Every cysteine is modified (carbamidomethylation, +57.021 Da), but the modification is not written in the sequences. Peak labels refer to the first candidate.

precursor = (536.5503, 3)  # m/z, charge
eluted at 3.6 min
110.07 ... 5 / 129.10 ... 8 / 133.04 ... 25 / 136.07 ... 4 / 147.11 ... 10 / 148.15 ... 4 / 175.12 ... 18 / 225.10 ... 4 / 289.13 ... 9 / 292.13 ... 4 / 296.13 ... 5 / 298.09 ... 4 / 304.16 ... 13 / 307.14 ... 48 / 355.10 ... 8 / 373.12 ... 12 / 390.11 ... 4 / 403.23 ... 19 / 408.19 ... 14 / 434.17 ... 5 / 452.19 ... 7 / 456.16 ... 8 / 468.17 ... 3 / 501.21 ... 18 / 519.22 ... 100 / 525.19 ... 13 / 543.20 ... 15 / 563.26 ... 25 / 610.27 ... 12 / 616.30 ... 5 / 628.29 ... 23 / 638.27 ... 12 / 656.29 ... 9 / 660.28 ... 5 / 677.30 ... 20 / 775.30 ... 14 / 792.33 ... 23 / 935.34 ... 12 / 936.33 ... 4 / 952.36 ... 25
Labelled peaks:
175.12	y1+ +R
304.16	y2+ +E
403.23	y3+ +V
563.26	y4+ +C
677.30	y5+ +N
792.33	y6+ +D
952.36	y7+ +C
296.13	b3+ +ASH
456.16	b4+ +C
543.20	b5+ +S
656.29	b6+ +I
660.28	y5-NH3+
775.30	y6-NH3+
935.34	y7-NH3+
468.17	y7-NH3++
525.19	b5-H2O+
638.27	b6-H2O+
628.29	a6+
225.10	int(SH)
298.09	int(HC)
390.11	int(CDN)
110.07	imm. H
133.04	imm. C(cam)
Ranking:
1) ASHCSICDNCVER: 50%
2) ASHCSLCDNCVER: 50%
I/L variants: identical fragment masses.

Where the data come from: Digestion: trypsin. Mass spectrometer: Orbitrap Fusion Lumos.